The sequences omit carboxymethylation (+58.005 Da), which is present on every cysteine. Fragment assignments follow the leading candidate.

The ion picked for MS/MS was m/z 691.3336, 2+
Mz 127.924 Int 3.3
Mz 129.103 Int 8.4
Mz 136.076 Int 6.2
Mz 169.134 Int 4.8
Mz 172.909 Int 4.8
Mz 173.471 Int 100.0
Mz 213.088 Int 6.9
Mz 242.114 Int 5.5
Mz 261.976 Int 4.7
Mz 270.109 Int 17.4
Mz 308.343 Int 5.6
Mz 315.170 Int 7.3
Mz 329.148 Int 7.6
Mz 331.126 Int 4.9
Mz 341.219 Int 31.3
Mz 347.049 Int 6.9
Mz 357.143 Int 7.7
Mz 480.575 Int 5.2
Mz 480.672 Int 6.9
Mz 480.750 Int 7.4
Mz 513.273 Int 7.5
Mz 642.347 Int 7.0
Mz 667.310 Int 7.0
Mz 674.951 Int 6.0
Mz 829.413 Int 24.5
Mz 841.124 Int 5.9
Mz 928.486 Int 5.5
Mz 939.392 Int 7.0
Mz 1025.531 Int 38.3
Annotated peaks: 1025.531 (y11) | 341.219 (y3) | 829.413 (y9) | 270.109 (b3) | 129.103 (y1-H2O) | 357.143 (b4) | 329.148 (a4) | 513.273 (y11++) | 213.088 (b2) | 242.114 (a3) | 928.486 (y10)
Possible peptides:
1) [+27.9949]-SPGSPVGEGTGSPPK (0.35)
2) S[+27.9949]PGSPVGEGTGSPPK (0.05)
3) another sequence or form (0.60)

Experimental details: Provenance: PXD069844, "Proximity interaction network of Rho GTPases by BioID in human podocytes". The sample is from Homo sapiens. Sample details: material: immortalized podocytes, streptavidin pulldown; treatment: BioID bait Rac1; genotype: nucleotide-free mutant. Digested with trypsin. MS used: Orbitrap Fusion.